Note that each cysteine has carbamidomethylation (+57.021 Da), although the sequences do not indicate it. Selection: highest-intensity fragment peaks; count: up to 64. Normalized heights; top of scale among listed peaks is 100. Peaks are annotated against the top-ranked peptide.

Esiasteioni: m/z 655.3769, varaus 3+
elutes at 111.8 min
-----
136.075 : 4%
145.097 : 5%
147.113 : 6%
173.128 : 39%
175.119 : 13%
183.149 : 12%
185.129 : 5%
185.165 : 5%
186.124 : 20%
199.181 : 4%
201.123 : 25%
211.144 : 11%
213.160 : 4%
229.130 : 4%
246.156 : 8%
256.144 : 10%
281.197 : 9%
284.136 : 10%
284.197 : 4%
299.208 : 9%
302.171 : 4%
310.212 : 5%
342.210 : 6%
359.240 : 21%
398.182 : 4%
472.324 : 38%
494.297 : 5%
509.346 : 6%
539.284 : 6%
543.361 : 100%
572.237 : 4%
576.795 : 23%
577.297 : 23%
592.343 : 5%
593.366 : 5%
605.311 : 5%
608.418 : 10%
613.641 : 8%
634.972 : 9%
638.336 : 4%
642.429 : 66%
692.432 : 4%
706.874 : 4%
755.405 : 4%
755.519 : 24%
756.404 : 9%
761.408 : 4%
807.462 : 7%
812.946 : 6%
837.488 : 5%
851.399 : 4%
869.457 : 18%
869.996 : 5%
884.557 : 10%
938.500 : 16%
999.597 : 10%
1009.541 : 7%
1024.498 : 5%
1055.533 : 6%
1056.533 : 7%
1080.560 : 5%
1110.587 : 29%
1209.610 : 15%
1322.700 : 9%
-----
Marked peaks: 175.119 y(1), 246.156 y(2), 359.240 y(3), 472.324 y(4), 543.361 y(5), 642.429 y(6), 755.519 y(7), 884.557 y(8), 186.124 b(2), 299.208 b(3), 509.346 b(5), 608.418 b(6), 837.488 b(8), 1080.560 b(10), 1209.610 b(11), 605.311 b(11)^2+, 1322.700 b(12), 229.130 y(2)-NH3, 342.210 y(3)-NH3, 281.197 b(3)-H2O, 183.149 internal LP-CO, 185.129 internal AI, 185.165 internal IV-CO, 211.144 internal LP, 213.160 internal IV, 284.197 internal LVA, 310.212 internal PIV, 539.284 internal PIVND
Candidate peptides:
1) GKLPIVNDQDELVAIIAR [95%]
PTMs: none
Elemental formula: C87H150N24O27
Precursor error: -0.7 ppm
Share of listed intensity explained: 56%
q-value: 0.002
Protein match: Inosine-5'-monophosphate dehydrogenase 1 (Impdh1, P50096)
Position in protein: 207-224
Organism: Mus musculus

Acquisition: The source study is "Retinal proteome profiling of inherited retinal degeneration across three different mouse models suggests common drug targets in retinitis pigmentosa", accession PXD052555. Sample from Mus musculus. Sample conditions: material: retina; genotype: wild type; health: healthy; time: postnatal day 38; setting: dark rearing to postnatal day 28, then cyclic light rearing for 9 days; sex: female. Protease for the digest: trypsin. The instrument was Q Exactive, and the fragmentation method was HCD.